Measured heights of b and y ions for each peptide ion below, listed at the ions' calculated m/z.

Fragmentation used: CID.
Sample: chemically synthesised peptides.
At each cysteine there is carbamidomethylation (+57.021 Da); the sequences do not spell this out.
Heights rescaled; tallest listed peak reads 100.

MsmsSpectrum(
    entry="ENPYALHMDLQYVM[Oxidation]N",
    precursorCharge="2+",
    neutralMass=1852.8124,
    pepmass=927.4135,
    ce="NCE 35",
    mz_values=[280.096, 341.146, 379.165, 413.198, 504.209, 536.232, 542.228, 575.246, 583.752, 640.294, 656.803, 670.286, 675.813, 688.330, 738.335, 757.344, 783.371, 787.869, 805.871, 825.389, 861.387, 862.892, 898.398, 956.429, 1029.438, 1071.456, 1166.497, 1184.541, 1279.581, 1312.599, 1350.618, 1475.662, 1513.681, 1574.731, 1610.734],
    intensity_values=[16, 2, 14, 1, 1, 1, 28, 1, 3, 1, 2, 16, 1, 6, 15, 2, 11, 24, 50, 16, 100, 7, 12, 6, 5, 10, 20, 33, 5, 65, 5, 38, 2, 56, 3],
    annotation=["y2", "b3", "y3", "b7(2+)", "b4", "b9(2+)", "y4", "b5", "y9(2+)", "y10(2+)", "b11(2+)", "y5", "y11(2+)", "b6", "b12(2+)", "y12(2+)", "y6", "b13(2+)", "y13(2+)", "b7", "b14(2+)", "y14(2+)", "y7", "b8", "y8", "b9", "y9", "b10", "y10", "b11", "y11", "b12", "y12", "b13", "y13"]
)

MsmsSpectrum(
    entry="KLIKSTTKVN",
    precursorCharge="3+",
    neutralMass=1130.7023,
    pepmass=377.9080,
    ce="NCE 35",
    mz_values=[133.061, 231.140, 232.129, 242.186, 281.663, 285.702, 325.179, 336.226, 355.270, 360.224, 386.750, 389.227, 445.769, 450.797, 461.272, 483.365, 500.332, 562.320, 570.397, 649.352, 671.445, 772.493, 777.446, 890.531],
    intensity_values=[2, 1, 2, 25, 2, 5, 2, 3, 5, 37, 1, 4, 100, 3, 10, 14, 15, 5, 1, 14, 1, 1, 1, 1],
    annotation=["y1", "y4(2+)", "y2", "b2", "y5(2+)", "b5(2+)", "y6(2+)", "b6(2+)", "b3", "y3", "b7(2+)", "y7(2+)", "y8(2+)", "b8(2+)", "y4", "b4", "b9(2+)", "y5", "b5", "y6", "b6", "b7", "y7", "y8"]
)

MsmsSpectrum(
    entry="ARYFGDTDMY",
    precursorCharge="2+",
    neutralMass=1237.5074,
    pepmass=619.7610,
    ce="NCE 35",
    mz_values=[182.081, 228.146, 298.153, 313.122, 355.666, 391.209, 406.190, 428.149, 463.704, 529.196, 529.224, 538.277, 584.242, 595.299, 644.223, 701.245, 710.326, 811.373, 848.313, 926.400, 1011.376, 1057.441, 1167.478],
    intensity_values=[15, 3, 1, 24, 1, 7, 1, 4, 17, 76, 76, 21, 1, 9, 2, 9, 18, 16, 6, 75, 5, 100, 1],
    annotation=["y1", "b2", "b5(2+)", "y2", "b6(2+)", "b3", "b7(2+)", "y3", "b8(2+)", "y4", "b9(2+)", "b4", "y9(2+)", "b5", "y5", "y6", "b6", "b7", "y7", "b8", "y8", "b9", "y9"]
)

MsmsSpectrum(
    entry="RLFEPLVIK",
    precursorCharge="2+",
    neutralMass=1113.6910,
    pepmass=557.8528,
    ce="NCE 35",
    mz_values=[260.197, 270.192, 273.655, 285.205, 322.182, 359.265, 378.724, 417.261, 423.260, 428.258, 472.349, 484.800, 546.303, 569.402, 643.356, 698.445, 756.440, 845.513, 855.509, 958.597, 968.593],
    intensity_values=[22, 1, 1, 1, 4, 5, 3, 2, 2, 6, 1, 2, 27, 18, 4, 1, 41, 2, 100, 4, 46],
    annotation=["y2", "b2", "b4(2+)", "y5(2+)", "b5(2+)", "y3", "b6(2+)", "b3", "y7(2+)", "b7(2+)", "y4", "b8(2+)", "b4", "y5", "b5", "y6", "b6", "y7", "b7", "y8", "b8"]
)

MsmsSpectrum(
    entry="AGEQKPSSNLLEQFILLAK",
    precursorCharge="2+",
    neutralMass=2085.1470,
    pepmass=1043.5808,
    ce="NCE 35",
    mz_values=[331.234, 386.167, 444.318, 514.262, 557.402, 563.299, 594.374, 611.315, 651.395, 691.849, 698.347, 704.471, 738.427, 765.383, 785.379, 786.953, 821.925, 832.529, 851.001, 878.467, 899.422, 915.030, 935.009, 961.572, 970.528, 979.552, 1012.506, 1074.656, 1125.590, 1187.740, 1254.632, 1301.783, 1382.691, 1388.815, 1475.847, 1529.759, 1572.900, 1642.844, 1700.995, 1755.928, 1829.053, 1869.012, 1940.049, 1958.096],
    intensity_values=[3, 11, 7, 11, 4, 1, 1, 4, 1, 3, 4, 7, 2, 4, 4, 3, 4, 8, 17, 3, 7, 15, 4, 12, 6, 8, 9, 7, 7, 5, 7, 5, 5, 4, 5, 3, 100, 8, 1, 6, 1, 3, 1, 1],
    annotation=["y3", "b4", "y4", "b5", "y5", "b11(2+)", "y10(2+)", "b6", "y11(2+)", "b13(2+)", "b7", "y6", "y13(2+)", "b14(2+)", "b8", "y14(2+)", "b15(2+)", "y7", "y15(2+)", "b16(2+)", "b9", "y16(2+)", "b17(2+)", "y8", "b18(2+)", "y17(2+)", "b10", "y9", "b11", "y10", "b12", "y11", "b13", "y12", "y13", "b14", "y14", "b15", "y15", "b16", "y16", "b17", "b18", "y17"]
)

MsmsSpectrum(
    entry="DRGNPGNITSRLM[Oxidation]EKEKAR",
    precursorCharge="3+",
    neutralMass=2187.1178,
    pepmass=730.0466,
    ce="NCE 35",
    mz_values=[222.104, 246.156, 252.150, 272.135, 316.198, 329.157, 356.162, 374.251, 380.719, 412.704, 443.200, 454.237, 463.228, 503.294, 510.779, 540.253, 584.794, 597.274, 631.389, 632.346, 641.337, 682.869, 711.317, 714.854, 739.411, 760.431, 779.376, 796.433, 824.401, 843.423, 873.470, 907.467, 907.944, 925.449, 930.491, 959.002, 1007.510, 1012.481, 1020.551, 1168.582, 1263.684, 1281.666, 1428.701, 1477.816, 1591.858],
    intensity_values=[1, 4, 1, 16, 2, 1, 3, 81, 1, 3, 20, 3, 1, 10, 3, 4, 46, 7, 79, 35, 16, 83, 57, 31, 7, 12, 73, 17, 20, 41, 78, 8, 73, 10, 16, 100, 59, 8, 13, 2, 1, 1, 1, 1, 1],
    annotation=["b4(2+)", "y2", "y4(2+)", "b2", "y5(2+)", "b3", "b7(2+)", "y3", "y6(2+)", "b8(2+)", "b4", "y7(2+)", "b9(2+)", "y4", "y8(2+)", "b5", "b11(2+)", "b6", "y5", "y10(2+)", "b12(2+)", "y11(2+)", "b7", "b13(2+)", "y12(2+)", "y6", "b14(2+)", "y13(2+)", "b8", "b15(2+)", "y15(2+)", "y7", "b16(2+)", "b9", "y16(2+)", "y17(2+)", "b18(2+)", "b10", "y8", "b11", "y10", "b12", "b13", "y12", "y13"]
)